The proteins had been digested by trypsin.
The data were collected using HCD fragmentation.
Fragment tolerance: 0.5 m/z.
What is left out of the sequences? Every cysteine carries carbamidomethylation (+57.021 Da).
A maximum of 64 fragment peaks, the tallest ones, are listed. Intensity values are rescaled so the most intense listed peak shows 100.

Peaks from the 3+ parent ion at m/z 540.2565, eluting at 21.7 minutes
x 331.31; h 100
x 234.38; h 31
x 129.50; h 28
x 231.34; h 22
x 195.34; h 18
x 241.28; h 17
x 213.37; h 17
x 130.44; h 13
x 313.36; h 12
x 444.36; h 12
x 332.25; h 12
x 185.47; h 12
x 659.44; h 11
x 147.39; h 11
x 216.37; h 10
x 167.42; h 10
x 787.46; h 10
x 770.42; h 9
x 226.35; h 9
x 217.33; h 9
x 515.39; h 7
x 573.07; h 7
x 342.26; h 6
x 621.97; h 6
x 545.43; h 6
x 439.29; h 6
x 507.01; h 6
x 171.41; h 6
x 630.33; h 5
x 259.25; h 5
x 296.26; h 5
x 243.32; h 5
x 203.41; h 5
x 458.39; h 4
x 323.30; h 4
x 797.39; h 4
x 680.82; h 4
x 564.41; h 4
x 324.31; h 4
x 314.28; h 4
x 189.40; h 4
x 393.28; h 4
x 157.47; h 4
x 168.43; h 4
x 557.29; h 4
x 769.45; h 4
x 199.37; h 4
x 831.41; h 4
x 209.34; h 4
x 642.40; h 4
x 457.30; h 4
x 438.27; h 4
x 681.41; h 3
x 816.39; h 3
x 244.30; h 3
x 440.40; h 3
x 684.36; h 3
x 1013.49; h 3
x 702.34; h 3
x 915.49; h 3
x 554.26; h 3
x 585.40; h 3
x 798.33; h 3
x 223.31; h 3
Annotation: 147.39 (y1), 234.38 (y2), 259.25 (b2), 313.36 (y3-18), 331.31 (y3), 342.26 (b3-18), 444.36 (y4), 457.30 (b4-18), 458.39 (y8^2), 515.39 (y9^2), 545.43 (y5), 573.07 (y10^2), 630.33 (y11^2), 642.40 (y6-17), 659.44 (y6), 787.46 (y7)
Best candidate: EETDDNKQNTLPSK (almost certain)
PTMs: none; Backbone bonds with an ion: 12 of 13; Order not fixed by the main ion series: none